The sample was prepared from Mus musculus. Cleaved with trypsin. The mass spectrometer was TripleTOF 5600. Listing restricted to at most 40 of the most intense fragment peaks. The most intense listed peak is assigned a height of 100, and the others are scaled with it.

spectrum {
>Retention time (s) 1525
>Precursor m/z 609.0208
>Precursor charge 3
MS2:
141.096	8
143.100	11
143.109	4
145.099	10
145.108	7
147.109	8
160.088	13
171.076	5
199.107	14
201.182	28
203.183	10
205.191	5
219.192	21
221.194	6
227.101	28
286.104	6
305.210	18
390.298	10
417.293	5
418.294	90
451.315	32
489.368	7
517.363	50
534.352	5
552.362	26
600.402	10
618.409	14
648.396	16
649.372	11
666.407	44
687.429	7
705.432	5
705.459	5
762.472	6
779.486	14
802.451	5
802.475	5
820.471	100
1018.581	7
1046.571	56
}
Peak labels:
- 199.107: int PE-CO
- 227.101: int PE
- 305.210: whole tag
- 390.298: a1+
- 418.294: b1+
- 451.315: y1+
- 489.368: a2+
- 517.363: b2+
- 534.352: y2-H2O+
- 552.362: y2+
- 600.402: b3-H2O+
- 618.409: b3+
- 648.396: y3-H2O+
- 649.372: y3-NH3+
- 666.407: y3+
- 687.429: b4-H2O+
- 705.432: b4+
- 762.472: y4-NH3+
- 779.486: y4+
- 802.451: b5-H2O+
- 820.471: b5+
- 1046.571: b7+
Peptide candidates:
1. (itraq8)-LVTSDPEINTK(itraq8), almost certain
Elemental formula: C66[13C]14H137N19[15N]2O26; Explained intensity: 78%; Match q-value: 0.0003; Precursor neutral mass: 1824.041 Da; Order not fixed by the main ion series: P6-E7